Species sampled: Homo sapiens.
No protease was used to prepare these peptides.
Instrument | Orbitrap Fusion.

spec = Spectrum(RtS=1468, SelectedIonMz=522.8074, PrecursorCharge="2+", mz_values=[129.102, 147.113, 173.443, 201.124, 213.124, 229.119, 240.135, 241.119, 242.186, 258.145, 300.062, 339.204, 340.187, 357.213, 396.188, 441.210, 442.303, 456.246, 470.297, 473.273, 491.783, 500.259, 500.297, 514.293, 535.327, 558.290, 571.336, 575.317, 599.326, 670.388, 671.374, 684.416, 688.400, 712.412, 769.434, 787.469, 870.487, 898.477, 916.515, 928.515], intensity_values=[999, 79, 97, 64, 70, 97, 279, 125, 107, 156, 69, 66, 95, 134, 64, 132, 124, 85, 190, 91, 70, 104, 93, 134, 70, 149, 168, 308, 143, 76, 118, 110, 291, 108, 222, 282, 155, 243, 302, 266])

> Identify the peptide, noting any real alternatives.
KEVIKTNNV (almost certain, 99%)

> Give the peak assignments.
575.317 → y(5)
688.400 → y(6)
787.469 → y(7)
916.515 → y(8)
258.145 → b(2)
357.213 → b(3)
470.297 → b(4)
558.290 → y(5)-NH3
670.388 → y(6)-H2O
671.374 → y(6)-NH3
240.135 → b(2)-H2O
241.119 → b(2)-NH3
339.204 → b(3)-H2O
340.187 → b(3)-NH3
442.303 → a(4)
514.293 → prec-NH3²⁺
201.124 → internal-EV-CO
229.119 → internal-EV
242.186 → internal-IK

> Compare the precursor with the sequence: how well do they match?
Calc. m/z 522.8060, error +2.6 ppm.

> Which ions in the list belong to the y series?
y5, y6, y7 and y8.